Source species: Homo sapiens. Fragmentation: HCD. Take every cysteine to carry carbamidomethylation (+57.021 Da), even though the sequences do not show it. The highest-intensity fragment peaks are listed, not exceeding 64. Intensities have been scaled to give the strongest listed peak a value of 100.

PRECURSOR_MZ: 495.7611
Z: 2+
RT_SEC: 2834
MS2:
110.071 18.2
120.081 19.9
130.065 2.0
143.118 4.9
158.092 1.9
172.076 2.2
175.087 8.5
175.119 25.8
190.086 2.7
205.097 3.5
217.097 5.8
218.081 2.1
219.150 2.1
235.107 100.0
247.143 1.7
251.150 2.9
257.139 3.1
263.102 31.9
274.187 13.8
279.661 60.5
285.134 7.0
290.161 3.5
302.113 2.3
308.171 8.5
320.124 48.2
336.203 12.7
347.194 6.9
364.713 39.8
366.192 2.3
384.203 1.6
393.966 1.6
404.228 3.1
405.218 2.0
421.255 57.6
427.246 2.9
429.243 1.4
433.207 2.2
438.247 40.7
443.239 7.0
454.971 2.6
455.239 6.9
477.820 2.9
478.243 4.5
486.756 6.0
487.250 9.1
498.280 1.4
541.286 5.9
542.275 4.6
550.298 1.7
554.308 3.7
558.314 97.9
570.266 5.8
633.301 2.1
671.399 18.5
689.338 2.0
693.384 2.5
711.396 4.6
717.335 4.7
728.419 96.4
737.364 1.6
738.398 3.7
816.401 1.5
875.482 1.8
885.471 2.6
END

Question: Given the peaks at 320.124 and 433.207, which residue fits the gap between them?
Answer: gap=113.083; residue=leucine or isoleucine (L/I); residue mass=113.084

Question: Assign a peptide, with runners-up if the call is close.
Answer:
1. DFGLHFVR: very strong, 99%

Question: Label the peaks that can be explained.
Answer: 110.071 is immonium H, 120.081 is immonium F, 158.092 is y1-NH3, 175.119 is y1, 205.097 is int FG, 219.150 is int FV-CO, 235.107 is a2, 247.143 is int FV, 251.150 is int LH, 257.139 is int HF-CO, 263.102 is b2, 274.187 is y2, 279.661 is y4^2+, 285.134 is int HF, 302.113 is b3-H2O, 308.171 is int GLH, 320.124 is b3, 336.203 is y5^2+, 364.713 is y6^2+, 384.203 is int HFV, 404.228 is y3-NH3, 421.255 is y3, 433.207 is b4, 438.247 is y7^2+, 455.239 is int FGLH, 486.756 is precursor-H2O^2+, 487.250 is precursor-NH3^2+, 541.286 is y4-NH3, 542.275 is a5, 558.314 is y4, 570.266 is b5, 671.399 is y5, 689.338 is a6, 711.396 is y6-NH3, 717.335 is b6, 728.419 is y6, 816.401 is b7, 875.482 is y7

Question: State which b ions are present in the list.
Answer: b2, b3, b4, b5, b6 and b7.